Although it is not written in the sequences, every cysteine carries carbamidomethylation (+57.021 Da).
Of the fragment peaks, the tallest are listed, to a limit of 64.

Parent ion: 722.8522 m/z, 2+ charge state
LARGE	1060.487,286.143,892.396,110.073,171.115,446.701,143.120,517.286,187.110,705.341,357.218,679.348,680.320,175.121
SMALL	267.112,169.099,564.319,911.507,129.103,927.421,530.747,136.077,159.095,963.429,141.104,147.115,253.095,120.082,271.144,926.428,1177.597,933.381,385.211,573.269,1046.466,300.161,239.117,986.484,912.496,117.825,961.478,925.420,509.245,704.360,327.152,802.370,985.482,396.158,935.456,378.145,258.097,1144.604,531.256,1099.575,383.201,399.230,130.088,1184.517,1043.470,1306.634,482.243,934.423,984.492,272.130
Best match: GIDVPAPDMSTGER (90%)
Modified residues: none | Chemical formula: C59H97N17O23S | Calculated monoisotopic mass: 1443.6664 Da | Error: +16.2 ppm | Matched intensity: 53% | Backbone bonds with an ion: 6 of 13 | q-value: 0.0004 | Protein: Glutamate dehydrogenase 1, mitochondrial (GLUD1, P00367) | Residues: 218-231 | Taxon: Homo sapiens | Stretches of unproven order: G1-I2, P7-E13
What each peak is: 175.121 [y1] | 892.396 [y8] | 446.701 [y8^2+] | 963.429 [y9] | 1060.487 [y10] | 530.747 [y10^2+] | 171.115 [b2] | 286.143 [b3] | 385.211 [b4] | 531.256 [y5-H2O] | 143.120 [a2] | 357.218 [a4] | 141.104 [int PA-CO] | 169.099 [int PA]

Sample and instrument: The sample is from Homo sapiens. Sample details: strain: HK-2; material: cells; treatment: sodium oxalate. Digestion: trypsin. Run on Q Exactive, fragmented with HCD.